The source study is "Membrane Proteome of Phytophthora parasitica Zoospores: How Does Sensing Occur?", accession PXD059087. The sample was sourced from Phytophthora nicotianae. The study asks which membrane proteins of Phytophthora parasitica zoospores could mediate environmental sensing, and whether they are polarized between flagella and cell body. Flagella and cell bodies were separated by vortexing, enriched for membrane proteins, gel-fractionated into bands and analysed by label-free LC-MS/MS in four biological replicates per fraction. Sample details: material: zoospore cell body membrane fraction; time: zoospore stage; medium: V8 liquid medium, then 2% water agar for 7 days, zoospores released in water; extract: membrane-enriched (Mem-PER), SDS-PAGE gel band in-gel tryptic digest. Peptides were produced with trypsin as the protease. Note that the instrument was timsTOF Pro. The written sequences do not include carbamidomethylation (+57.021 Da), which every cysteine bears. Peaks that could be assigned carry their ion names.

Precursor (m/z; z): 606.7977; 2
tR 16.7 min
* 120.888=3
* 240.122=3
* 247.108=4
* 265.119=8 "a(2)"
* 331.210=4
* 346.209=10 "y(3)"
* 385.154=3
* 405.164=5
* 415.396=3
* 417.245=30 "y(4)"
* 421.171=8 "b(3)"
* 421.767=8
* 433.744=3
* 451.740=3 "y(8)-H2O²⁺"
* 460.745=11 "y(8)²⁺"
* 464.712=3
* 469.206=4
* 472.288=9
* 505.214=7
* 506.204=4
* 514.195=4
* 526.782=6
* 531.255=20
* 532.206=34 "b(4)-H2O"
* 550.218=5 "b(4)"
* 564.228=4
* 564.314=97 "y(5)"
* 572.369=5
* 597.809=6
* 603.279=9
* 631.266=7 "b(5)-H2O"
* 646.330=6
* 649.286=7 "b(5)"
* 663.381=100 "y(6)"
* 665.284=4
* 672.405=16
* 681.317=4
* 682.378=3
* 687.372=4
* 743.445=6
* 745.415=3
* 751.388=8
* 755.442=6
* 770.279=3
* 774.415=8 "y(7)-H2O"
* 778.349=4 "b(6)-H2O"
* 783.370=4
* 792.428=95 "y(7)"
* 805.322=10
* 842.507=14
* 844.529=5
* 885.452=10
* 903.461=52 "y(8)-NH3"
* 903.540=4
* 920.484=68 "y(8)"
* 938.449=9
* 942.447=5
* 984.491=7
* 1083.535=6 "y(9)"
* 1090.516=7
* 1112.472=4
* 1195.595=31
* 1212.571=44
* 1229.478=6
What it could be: {"EYQEVFAAQK": "99%"}
Modified residues: none | Elemental formula: C55H81N13O18 | Intensity explained: 62% | Bonds covered: 7 of 9